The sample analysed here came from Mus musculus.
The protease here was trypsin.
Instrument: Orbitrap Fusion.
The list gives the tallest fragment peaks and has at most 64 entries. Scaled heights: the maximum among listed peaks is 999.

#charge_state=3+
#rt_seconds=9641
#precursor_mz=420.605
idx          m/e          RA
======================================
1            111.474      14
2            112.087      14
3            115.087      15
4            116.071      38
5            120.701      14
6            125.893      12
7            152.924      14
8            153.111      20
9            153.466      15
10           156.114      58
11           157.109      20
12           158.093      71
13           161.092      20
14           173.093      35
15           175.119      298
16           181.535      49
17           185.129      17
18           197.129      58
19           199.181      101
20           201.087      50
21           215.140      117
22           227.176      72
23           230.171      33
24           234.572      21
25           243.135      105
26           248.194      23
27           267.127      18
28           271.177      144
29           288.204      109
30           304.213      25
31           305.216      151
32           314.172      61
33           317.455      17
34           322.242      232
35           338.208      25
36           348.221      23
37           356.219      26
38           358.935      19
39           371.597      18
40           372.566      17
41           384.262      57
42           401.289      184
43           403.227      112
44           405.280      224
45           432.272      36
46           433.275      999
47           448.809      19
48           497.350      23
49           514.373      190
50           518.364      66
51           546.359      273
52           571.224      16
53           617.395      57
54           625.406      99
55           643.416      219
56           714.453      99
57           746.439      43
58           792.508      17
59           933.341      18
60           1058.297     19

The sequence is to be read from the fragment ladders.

Taking the precursor at m/z 420.605 with its charge of 3+, we get a neutral mass of 1258.793 Da.

The y ions, taken from the C-terminus, build up from water plus a proton (19.018):
y1 175.119: +156.101 = R
y2 288.204: +113.085 = L/I
y3 401.289: +113.085 = L/I
y4 514.373: +113.084 = L/I
y5 643.416: +129.043 = E
y6 714.453: +71.037 = A
From: last y ion; to: whole peptide (MH+); difference: 545.35 = a gap consistent with L/I + Q, after taking off the terminal +304.21

The b ladder begins at 1.007 (a proton) and is read from the N-terminus:
b1 433.275: +432.268 = Q with the terminal +304.21
b2 546.359: +113.084 = L/I
b3 617.395: +71.036 = A
b4 746.439: +129.044 = E

(+304.21)-QLAEILLR is the matched peptide, and its calculated mass is 1258.793 Da. The mass differences alone cannot distinguish L from I.

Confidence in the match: almost certain
Matched peaks: imm R-NH3 = 112.087; y1-H2O = 157.109; y1-NH3 = 158.093; int(AE-CO) = 173.093; y1 = 175.119; int(LA) = 185.129; int(IL-CO) = 199.181; int(AE) = 201.087; int(EI-CO) = 215.140; int(IL) = 227.176; int(EI) = 243.135; y2-NH3 = 271.177; y2 = 288.204; whole tag = 305.216; int(LAE) = 314.172; int(EIL-H2O) = 338.208; int(EIL) = 356.219; y3-NH3 = 384.262; y3 = 401.289; a1 = 405.280; b1 = 433.275; y4-NH3 = 497.350; y4 = 514.373; a2 = 518.364; b2 = 546.359; b3 = 617.395; y5-H2O = 625.406; y5 = 643.416; y6 = 714.453; b4 = 746.439